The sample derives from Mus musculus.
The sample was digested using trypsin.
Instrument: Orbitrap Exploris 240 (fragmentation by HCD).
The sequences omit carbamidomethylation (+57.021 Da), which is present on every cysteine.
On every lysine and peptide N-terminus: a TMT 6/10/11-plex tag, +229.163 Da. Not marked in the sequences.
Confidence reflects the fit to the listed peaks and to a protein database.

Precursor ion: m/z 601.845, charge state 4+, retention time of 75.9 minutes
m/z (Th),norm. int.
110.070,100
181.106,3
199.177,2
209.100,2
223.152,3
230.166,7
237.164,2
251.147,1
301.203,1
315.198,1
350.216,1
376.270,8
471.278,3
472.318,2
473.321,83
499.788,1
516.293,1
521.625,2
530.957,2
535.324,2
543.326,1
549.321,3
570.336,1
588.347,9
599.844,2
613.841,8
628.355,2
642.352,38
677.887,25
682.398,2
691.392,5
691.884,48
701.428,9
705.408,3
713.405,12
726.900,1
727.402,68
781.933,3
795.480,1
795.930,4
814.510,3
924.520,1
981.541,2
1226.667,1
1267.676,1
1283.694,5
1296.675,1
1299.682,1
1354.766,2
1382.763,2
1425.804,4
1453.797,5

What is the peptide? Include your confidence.
ALERLEGVEGVAHIIDPK
Estimated probability: 99%

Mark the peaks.
y1 +K at 376.270 | y2 +P at 473.321 | y2 2+ at 237.164 | y3 +D at 588.347 | y4 +I at 701.428 | y5 +I at 814.510 | b1 +A at 301.203 | b3 +LE at 543.326 | b4 2+ +R at 350.216 | b6 2+ +LE at 471.278 | b7 2+ +G at 499.788 | b8 2+ +V at 549.321 | b9 +E at 1226.667 | b9 2+ at 613.841 | b10 +G at 1283.694 | b10 2+ at 642.352 | b11 +V at 1382.763 | b11 2+ at 691.884 | b12 +A at 1453.797 | b12 2+ at 727.402 | b13 2+ +H at 795.930 | b13 3+ at 530.957 | y3-H2O at 570.336 | b4-NH3 at 682.398 | b5-NH3 at 795.480 | b6-NH3 at 924.520 | b7-NH3 at 981.541 | a11 at 1354.766 | a12 at 1425.804 | internal-AH-CO at 181.106 | internal-AH at 209.100 | internal-HI-CO at 223.152 | internal-HI at 251.147 | imm H at 110.070 | whole tag at 230.166

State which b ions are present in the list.
b1, b3, b4, b6, b7, b8, b9, b10, b11, b12 and b13.